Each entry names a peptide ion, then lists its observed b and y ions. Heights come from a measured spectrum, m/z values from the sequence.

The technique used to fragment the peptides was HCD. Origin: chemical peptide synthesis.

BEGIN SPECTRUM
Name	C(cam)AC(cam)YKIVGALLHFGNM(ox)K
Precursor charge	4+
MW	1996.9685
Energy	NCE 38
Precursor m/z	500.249
|| m/e || rel_int || assignment ||
|| 392.106 || 100 || b_3 ||
|| 232.075 || 52 || b_2 ||
|| 612.281 || 39 || y_5 ||
|| 749.340 || 37 || y_6 ||
|| 375.174 || 30 || y_6(2+) ||
|| 147.113 || 30 || y_1 ||
|| 465.213 || 27 || y_4 ||
|| 552.287 || 16 || y_10(2+) ||
|| 555.169 || 12 || b_4 ||
|| 862.424 || 12 || y_7 ||
|| 796.348 || 11 || b_6 ||
|| 294.148 || 10 || y_2 ||
|| 1103.567 || 9 || y_10 ||
|| 408.191 || 9 || y_3 ||
|| 431.716 || 9 || y_7(2+) ||
|| 601.821 || 7 || y_11(2+) ||
|| 975.508 || 4 || y_8 ||
|| 683.264 || 3 || b_5 ||
|| 523.776 || 3 || y_9(2+) ||
|| 488.258 || 2 || y_8(2+) ||
END SPECTRUM

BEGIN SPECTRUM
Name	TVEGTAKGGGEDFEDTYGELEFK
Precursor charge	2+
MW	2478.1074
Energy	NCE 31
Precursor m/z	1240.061
|| m/e || rel_int || assignment ||
|| 294.181 || 100 || y_2 ||
|| 1792.755 || 90 || y_16 ||
|| 722.372 || 83 || y_6 ||
|| 986.483 || 75 || y_8 ||
|| 536.308 || 59 || y_4 ||
|| 960.929 || 57 || y_17(2+) ||
|| 1140.003 || 56 || y_21(2+) ||
|| 1075.482 || 55 || y_20(2+) ||
|| 1735.733 || 37 || y_15 ||
|| 885.435 || 27 || y_7 ||
|| 147.113 || 26 || y_1 ||
|| 1101.510 || 25 || y_9 ||
|| 987.474 || 24 || b_11 ||
|| 1493.639 || 23 || b_15 ||
|| 1377.621 || 22 || y_11 ||
|| 996.447 || 22 || y_18(2+) ||
|| 1378.612 || 22 || b_14 ||
|| 1920.850 || 20 || y_17 ||
|| 201.123 || 20 || b_2 ||
|| 1492.648 || 19 || y_12 ||
|| 423.224 || 17 || y_3 ||
|| 797.847 || 16 || b_16(2+) ||
END SPECTRUM

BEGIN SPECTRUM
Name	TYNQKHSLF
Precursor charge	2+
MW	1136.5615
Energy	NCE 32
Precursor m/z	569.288
|| m/e || rel_int || assignment ||
|| 166.086 || 100 || y_1 ||
|| 873.458 || 59 || y_7 ||
|| 430.206 || 48 || b_7(2+) ||
|| 265.118 || 46 || b_2 ||
|| 503.261 || 27 || y_4 ||
|| 631.356 || 25 || y_5 ||
|| 437.233 || 21 || y_7(2+) ||
|| 859.406 || 21 || b_7 ||
|| 486.749 || 19 || b_8(2+) ||
|| 279.170 || 17 || y_2 ||
|| 518.764 || 12 || y_8(2+) ||
|| 759.415 || 12 || y_6 ||
END SPECTRUM

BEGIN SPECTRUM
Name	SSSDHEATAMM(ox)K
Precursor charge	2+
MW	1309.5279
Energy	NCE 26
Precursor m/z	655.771
|| m/e || rel_int || assignment ||
|| 568.739 || 100 || y_10(2+) ||
|| 467.710 || 99 || y_8(2+) ||
|| 1017.394 || 73 || b_10 ||
|| 1164.430 || 67 || b_11 ||
|| 147.113 || 65 || y_1 ||
|| 797.353 || 64 || y_7 ||
|| 668.311 || 62 || y_6 ||
|| 886.354 || 55 || b_9 ||
|| 643.232 || 55 || b_6 ||
|| 294.148 || 54 || y_2 ||
|| 514.189 || 43 || b_5 ||
|| 714.269 || 42 || b_7 ||
|| 425.189 || 33 || y_3 ||
|| 597.273 || 30 || y_5 ||
|| 496.226 || 30 || y_4 ||
|| 612.255 || 28 || y_11(2+) ||
|| 582.718 || 27 || b_11(2+) ||
|| 815.317 || 24 || b_8 ||
|| 934.412 || 23 || y_8 ||
|| 377.130 || 23 || b_4 ||
|| 525.223 || 20 || y_9(2+) ||
|| 1136.471 || 19 || y_10 ||
|| 1049.439 || 15 || y_9 ||
|| 175.071 || 13 || b_2 ||
END SPECTRUM

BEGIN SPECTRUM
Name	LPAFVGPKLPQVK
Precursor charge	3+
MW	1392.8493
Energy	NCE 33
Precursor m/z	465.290
|| m/e || rel_int || assignment ||
|| 640.890 || 100 || y_12(2+) ||
|| 592.364 || 82 || y_11(2+) ||
|| 471.293 || 39 || y_4 ||
|| 556.845 || 36 || y_10(2+) ||
|| 147.113 || 22 || y_1 ||
|| 866.546 || 22 || y_8 ||
|| 483.311 || 16 || y_9(2+) ||
|| 433.777 || 15 || y_8(2+) ||
|| 246.181 || 10 || y_2 ||
|| 809.524 || 10 || y_7 ||
|| 211.144 || 10 || b_2 ||
|| 584.377 || 9 || y_5 ||
|| 810.487 || 8 || b_8 ||
|| 965.614 || 7 || y_9 ||
|| 405.747 || 6 || b_8(2+) ||
|| 405.266 || 6 || y_7(2+) ||
|| 1112.683 || 3 || y_10 ||
|| 236.150 || 2 || y_4(2+) ||
|| 712.472 || 2 || y_6 ||
|| 282.181 || 2 || b_3 ||
|| 292.692 || 2 || y_5(2+) ||
|| 374.240 || 1 || y_3 ||
|| 1183.720 || 1 || y_11 ||
|| 528.318 || 1 || b_5 ||
|| 429.250 || 1 || b_4 ||
|| 624.379 || 1 || b_12(2+) ||
END SPECTRUM

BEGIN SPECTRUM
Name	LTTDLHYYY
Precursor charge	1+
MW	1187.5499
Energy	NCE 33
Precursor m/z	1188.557
|| m/e || rel_int || assignment ||
|| 681.357 || 100 || b_6 ||
|| 844.420 || 67 || b_7 ||
|| 431.214 || 36 || b_4 ||
|| 645.267 || 30 || y_4 ||
|| 1007.483 || 18 || b_8 ||
|| 544.298 || 18 || b_5 ||
|| 215.139 || 8 || b_2 ||
|| 758.351 || 6 || y_5 ||
|| 508.208 || 3 || y_3 ||
|| 345.145 || 2 || y_2 ||
|| 873.378 || 2 || y_6 ||
|| 1075.473 || 1 || y_8 ||
|| 974.425 || 1 || y_7 ||
END SPECTRUM

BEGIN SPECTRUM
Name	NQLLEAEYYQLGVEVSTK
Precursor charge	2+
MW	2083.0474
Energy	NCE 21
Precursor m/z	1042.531
|| m/e || rel_int || assignment ||
|| 356.193 || 100 || b_3 ||
|| 719.393 || 88 || y_7 ||
|| 1486.742 || 79 || y_13 ||
|| 243.109 || 77 || b_2 ||
|| 1123.599 || 76 || y_10 ||
|| 1286.663 || 74 || y_11 ||
|| 1615.785 || 66 || y_14 ||
|| 1415.705 || 64 || y_12 ||
|| 469.277 || 59 || b_4 ||
|| 563.304 || 56 || y_5 ||
|| 335.193 || 52 || y_3 ||
|| 598.320 || 50 || b_5 ||
|| 832.477 || 43 || y_8 ||
|| 960.536 || 41 || y_9 ||
|| 1365.668 || 41 || b_11 ||
|| 1728.869 || 38 || y_15 ||
|| 798.399 || 32 || b_7 ||
|| 434.261 || 31 || y_4 ||
|| 669.357 || 28 || b_6 ||
|| 1252.584 || 25 || b_10 ||
|| 1521.758 || 19 || b_13 ||
|| 1841.953 || 18 || y_16 ||
|| 1650.801 || 17 || b_14 ||
|| 1422.690 || 11 || b_12 ||
|| 1749.869 || 10 || b_15 ||
END SPECTRUM

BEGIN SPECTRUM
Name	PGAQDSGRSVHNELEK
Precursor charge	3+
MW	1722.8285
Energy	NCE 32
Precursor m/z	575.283
|| m/e || rel_int || assignment ||
|| 813.895 || 100 || y_15(2+) ||
|| 628.323 || 35 || y_11(2+) ||
|| 785.384 || 35 || y_14(2+) ||
|| 668.305 || 29 || b_13(2+) ||
|| 155.081 || 23 || b_2 ||
|| 147.113 || 22 || y_1 ||
|| 789.369 || 20 || b_15(2+) ||
|| 685.837 || 19 || y_12(2+) ||
|| 749.866 || 18 || y_13(2+) ||
|| 724.847 || 17 || b_14(2+) ||
|| 226.119 || 15 || b_3 ||
|| 469.204 || 14 || b_5 ||
|| 276.155 || 11 || y_2 ||
|| 603.784 || 9 || b_12(2+) ||
|| 546.763 || 7 || b_11(2+) ||
|| 389.239 || 7 || y_3 ||
|| 632.325 || 7 || y_5 ||
|| 354.177 || 7 || b_4 ||
|| 769.384 || 5 || y_6 ||
|| 955.459 || 4 || b_10 ||
|| 955.484 || 4 || y_8 ||
|| 518.282 || 3 || y_4 ||
|| 385.196 || 3 || y_6(2+) ||
|| 478.233 || 3 || b_10(2+) ||
END SPECTRUM

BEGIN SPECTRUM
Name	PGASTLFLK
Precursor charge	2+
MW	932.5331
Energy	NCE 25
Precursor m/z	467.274
|| m/e || rel_int || assignment ||
|| 836.488 || 100 || y_8 ||
|| 779.466 || 32 || y_7 ||
|| 155.081 || 23 || b_2 ||
|| 708.429 || 21 || y_6 ||
|| 147.113 || 19 || y_1 ||
|| 674.351 || 14 || b_7 ||
|| 226.119 || 13 || b_3 ||
|| 260.197 || 11 || y_2 ||
|| 407.265 || 8 || y_3 ||
|| 621.397 || 8 || y_5 ||
|| 527.282 || 7 || b_6 ||
|| 787.435 || 5 || b_8 ||
|| 313.151 || 4 || b_4 ||
|| 520.349 || 3 || y_4 ||
|| 414.198 || 2 || b_5 ||
END SPECTRUM

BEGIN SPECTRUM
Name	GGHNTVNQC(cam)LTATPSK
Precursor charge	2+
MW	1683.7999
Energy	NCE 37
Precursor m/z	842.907
|| m/e || rel_int || assignment ||
|| 331.198 || 100 || y_3 ||
|| 252.109 || 69 || b_3 ||
|| 234.145 || 45 || y_2 ||
|| 366.152 || 27 || b_4 ||
|| 432.245 || 21 || y_4 ||
|| 147.113 || 21 || y_1 ||
|| 467.200 || 19 || b_5 ||
|| 566.268 || 19 || b_6 ||
|| 604.330 || 12 || y_6 ||
|| 1119.546 || 11 || y_10 ||
|| 680.311 || 8 || b_7 ||
|| 808.370 || 8 || b_8 ||
|| 968.400 || 8 || b_9 ||
|| 877.445 || 7 || y_8 ||
|| 1081.484 || 6 || b_10 ||
|| 1253.569 || 3 || b_12 ||
|| 503.282 || 3 || y_5 ||
|| 717.414 || 3 || y_7 ||
END SPECTRUM

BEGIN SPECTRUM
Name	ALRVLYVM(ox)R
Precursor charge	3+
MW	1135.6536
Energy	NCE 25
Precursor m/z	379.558
|| m/e || rel_int || assignment ||
|| 553.382 || 100 || b_5 ||
|| 421.223 || 94 || y_3 ||
|| 584.286 || 73 || y_4 ||
|| 322.154 || 55 || y_2 ||
|| 716.445 || 43 || b_6 ||
|| 440.298 || 43 || b_4 ||
|| 533.315 || 43 || y_8(2+) ||
|| 476.773 || 40 || y_7(2+) ||
|| 341.230 || 23 || b_3 ||
|| 292.647 || 13 || y_4(2+) ||
|| 175.119 || 12 || y_1 ||
|| 211.115 || 12 || y_3(2+) ||
|| 277.195 || 7 || b_5(2+) ||
|| 185.128 || 4 || b_2 ||
|| 220.653 || 3 || b_4(2+) ||
|| 697.370 || 3 || y_5 ||
|| 171.118 || 2 || b_3(2+) ||
|| 358.726 || 2 || b_6(2+) ||
|| 815.514 || 1 || b_7 ||
|| 349.189 || 1 || y_5(2+) ||
|| 161.581 || 1 || y_2(2+) ||
|| 796.439 || 1 || y_6 ||
END SPECTRUM